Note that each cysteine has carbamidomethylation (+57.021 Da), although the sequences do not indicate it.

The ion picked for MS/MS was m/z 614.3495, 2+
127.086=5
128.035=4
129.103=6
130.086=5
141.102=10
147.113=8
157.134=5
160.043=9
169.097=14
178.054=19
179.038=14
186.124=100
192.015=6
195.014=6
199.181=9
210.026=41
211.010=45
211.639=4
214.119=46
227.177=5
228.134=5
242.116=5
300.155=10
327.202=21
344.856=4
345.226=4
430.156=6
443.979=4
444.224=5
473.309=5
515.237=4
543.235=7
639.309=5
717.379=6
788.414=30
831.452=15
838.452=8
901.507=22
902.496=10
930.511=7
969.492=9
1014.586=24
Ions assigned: {"y1-H2O+": 129.103, "y1-NH3+": 130.086, "y1+": 147.113, "a2+": 186.124, "internal-LL-CO": 199.181, "b2+": 214.119, "internal-LL": 227.177, "internal-NI": 228.134, "b3+": 327.202, "internal-AEDN": 430.156, "y4+": 473.309, "y6+": 717.379, "y7+": 788.414, "y8+": 901.507, "y9+": 1014.586}
Possible identities:
- NVLLAEDNIVK: 0.99
Molecular formula: C54H94N14O18; Calculated mass: 1226.6871 Da; Precursor error: -2.1 ppm; Bonds covered: 6 of 10; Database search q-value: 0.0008; Order not shown by the fragments: N1-V2, E6-D7, N8-V10

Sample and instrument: Digestion of the proteins employed trypsin. Precursors were fragmented using HCD; instrument: Q Exactive.